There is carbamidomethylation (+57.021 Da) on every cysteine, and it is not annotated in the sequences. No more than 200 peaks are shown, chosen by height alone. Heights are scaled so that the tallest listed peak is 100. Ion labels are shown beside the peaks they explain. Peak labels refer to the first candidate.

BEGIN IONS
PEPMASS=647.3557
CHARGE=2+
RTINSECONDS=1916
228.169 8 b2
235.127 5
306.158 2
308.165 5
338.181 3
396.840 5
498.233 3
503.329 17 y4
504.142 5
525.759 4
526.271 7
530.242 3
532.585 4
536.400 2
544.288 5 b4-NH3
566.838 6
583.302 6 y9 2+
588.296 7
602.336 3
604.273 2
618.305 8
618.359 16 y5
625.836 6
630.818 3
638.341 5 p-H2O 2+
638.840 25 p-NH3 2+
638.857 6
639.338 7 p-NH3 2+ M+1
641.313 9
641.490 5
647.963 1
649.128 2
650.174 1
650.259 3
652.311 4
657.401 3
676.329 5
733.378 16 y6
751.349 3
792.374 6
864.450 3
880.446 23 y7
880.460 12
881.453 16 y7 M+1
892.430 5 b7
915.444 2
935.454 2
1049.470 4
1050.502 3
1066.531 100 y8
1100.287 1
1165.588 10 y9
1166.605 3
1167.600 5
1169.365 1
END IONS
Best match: KVWFDDTVKR
Chance of being right: 0.99
Next best: n/a
Chemical formula: C60H92N16O16; Monoisotopic mass: 1292.6877 Da; Matched intensity: 61%; Bonds covered: 7 of 9; Residues whose order the peaks leave open: V8-R10

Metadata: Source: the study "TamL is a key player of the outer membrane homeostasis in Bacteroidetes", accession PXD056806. Source species: Flavobacterium johnsoniae. The sample: medium: CYE medium. The protein sample was treated with trypsin for digestion. What were the spectra measured on? timsTOF Pro.